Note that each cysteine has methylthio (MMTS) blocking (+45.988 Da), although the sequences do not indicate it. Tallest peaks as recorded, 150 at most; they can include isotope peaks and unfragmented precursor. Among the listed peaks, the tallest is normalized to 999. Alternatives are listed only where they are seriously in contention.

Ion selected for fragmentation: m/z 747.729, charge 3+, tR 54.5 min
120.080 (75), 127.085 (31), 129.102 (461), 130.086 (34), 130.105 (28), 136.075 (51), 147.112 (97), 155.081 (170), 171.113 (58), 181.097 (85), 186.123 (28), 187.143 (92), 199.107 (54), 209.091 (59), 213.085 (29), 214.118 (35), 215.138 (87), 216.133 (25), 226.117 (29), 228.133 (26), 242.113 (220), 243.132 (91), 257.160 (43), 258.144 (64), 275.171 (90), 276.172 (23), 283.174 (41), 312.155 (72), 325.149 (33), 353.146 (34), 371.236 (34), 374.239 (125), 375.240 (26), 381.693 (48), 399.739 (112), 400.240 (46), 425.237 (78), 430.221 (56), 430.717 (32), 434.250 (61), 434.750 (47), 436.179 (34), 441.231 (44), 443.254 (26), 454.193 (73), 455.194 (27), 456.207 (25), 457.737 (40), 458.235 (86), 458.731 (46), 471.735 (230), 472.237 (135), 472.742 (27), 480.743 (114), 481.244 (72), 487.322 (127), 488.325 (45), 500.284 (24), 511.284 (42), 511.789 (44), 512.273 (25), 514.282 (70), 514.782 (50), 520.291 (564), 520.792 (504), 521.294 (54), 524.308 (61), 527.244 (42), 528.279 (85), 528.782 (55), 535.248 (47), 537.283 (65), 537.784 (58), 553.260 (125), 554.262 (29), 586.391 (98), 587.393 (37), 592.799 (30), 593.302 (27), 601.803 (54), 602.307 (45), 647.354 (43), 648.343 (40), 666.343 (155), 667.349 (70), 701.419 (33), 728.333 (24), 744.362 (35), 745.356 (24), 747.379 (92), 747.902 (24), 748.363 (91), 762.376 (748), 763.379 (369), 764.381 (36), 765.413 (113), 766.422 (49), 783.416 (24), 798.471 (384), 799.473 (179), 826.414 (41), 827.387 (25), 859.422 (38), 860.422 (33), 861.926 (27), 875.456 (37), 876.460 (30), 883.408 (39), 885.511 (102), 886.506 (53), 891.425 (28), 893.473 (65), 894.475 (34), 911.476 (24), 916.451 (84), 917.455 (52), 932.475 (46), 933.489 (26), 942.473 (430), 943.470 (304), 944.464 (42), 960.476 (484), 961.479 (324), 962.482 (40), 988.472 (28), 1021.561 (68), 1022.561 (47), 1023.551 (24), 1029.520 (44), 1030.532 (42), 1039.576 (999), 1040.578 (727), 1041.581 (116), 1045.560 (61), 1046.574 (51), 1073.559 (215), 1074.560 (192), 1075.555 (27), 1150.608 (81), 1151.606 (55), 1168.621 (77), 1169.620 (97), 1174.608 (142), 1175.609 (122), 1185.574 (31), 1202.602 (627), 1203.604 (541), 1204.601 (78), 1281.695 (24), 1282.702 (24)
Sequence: TIREFDPTLEPGSPDVIVQK
Confidence: 0.99
PTMs: none
Molecular formula: C100H161N25O33
Calculated monoisotopic mass: 2240.1689 Da
Cleavages seen: 17 of 19
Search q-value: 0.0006
Precursor neutral mass: 2240.165 Da
Stretches of unproven order: T1-I2, P11-G12
Assigned peaks: 120.080 -> imm F, 127.085 -> int. PG-CO, 129.102 -> y1-H2O, 130.086 -> y1-NH3, 130.105 -> y1-H2O iso1, 147.112 -> y1, 155.081 -> int. PG, 171.113 -> int. PT-CO, 181.097 -> int. PT-H2O, 186.123 -> b3++, 187.143 -> a2, 199.107 -> int. PT, 213.085 -> int. DP, 215.138 -> b2, 228.133 -> int. VQ, 242.113 -> int. PGS, 243.132 -> int. LE, 257.160 -> y2-H2O, 258.144 -> y2-NH3, 275.171 -> y2, 276.172 -> y2 iso1, 312.155 -> int. PDV, 371.236 -> b3, 374.239 -> y3, 375.240 -> y3 iso1, 381.693 -> b6++, 399.739 -> y7++, 400.240 -> y7++ iso1, 425.237 -> int. PDVI, 430.221 -> b7++, 434.250 -> y8-H2O++, 434.750 -> y8-H2O++ iso1, 441.231 -> int. PTLE, 443.254 -> y8++, 454.193 -> int. PGSPD, 455.194 -> int. PGSPD iso1, 471.735 -> b8-H2O++, 472.237 -> b8-H2O++ iso1, 472.742 -> b8-H2O++ iso2, 480.743 -> b8++, 481.244 -> b8++ iso1, 487.322 -> y4, 488.325 -> y4 iso1, 500.284 -> b4, 511.284 -> y10-H2O++, 511.789 -> y10-H2O++ iso1, 520.291 -> y10++, 520.792 -> y10++ iso1, 521.294 -> y10++ iso2, 524.308 -> int. PDVIV, 528.279 -> b9-H2O++, 528.782 -> b9-H2O++ iso1, 537.283 -> b9++, 537.784 -> b9++ iso1, 553.260 -> int. PGSPDV, 554.262 -> int. PGSPDV iso1, 586.391 -> y5, 587.393 -> y5 iso1, 592.799 -> b10-H2O++, 593.302 -> b10-H2O++ iso1, 601.803 -> b10++, 602.307 -> b10++ iso1, 647.354 -> b5, 701.419 -> y6, 744.362 -> b6-H2O, 762.376 -> b6, 763.379 -> b6 iso1, 764.381 -> b6 iso2, 798.471 -> y7, 799.473 -> y7 iso1, 859.422 -> b7, 860.422 -> b7 iso1, 885.511 -> y8, 932.475 -> a8, 942.473 -> b8-H2O, 943.470 -> b8-H2O iso1, 960.476 -> b8, 961.479 -> b8 iso1, 962.482 -> b8 iso2, 1021.561 -> y10-H2O, 1022.561 -> y10-H2O iso1, 1039.576 -> y10, 1040.578 -> y10 iso1, 1041.581 -> y10 iso2, 1045.560 -> a9, 1073.559 -> b9, 1074.560 -> b9 iso1, 1075.555 -> b9 iso2, 1150.608 -> y11-H2O, 1151.606 -> y11-H2O iso1, 1168.621 -> y11, 1169.620 -> y11 iso1, 1174.608 -> a10, 1175.609 -> a10 iso1, 1185.574 -> b10-NH3, 1202.602 -> b10, 1203.604 -> b10 iso1, 1204.601 -> b10 iso2, 1281.695 -> y12, 1282.702 -> y12 iso1

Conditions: The protease used was trypsin. Method used for fragmentation: HCD.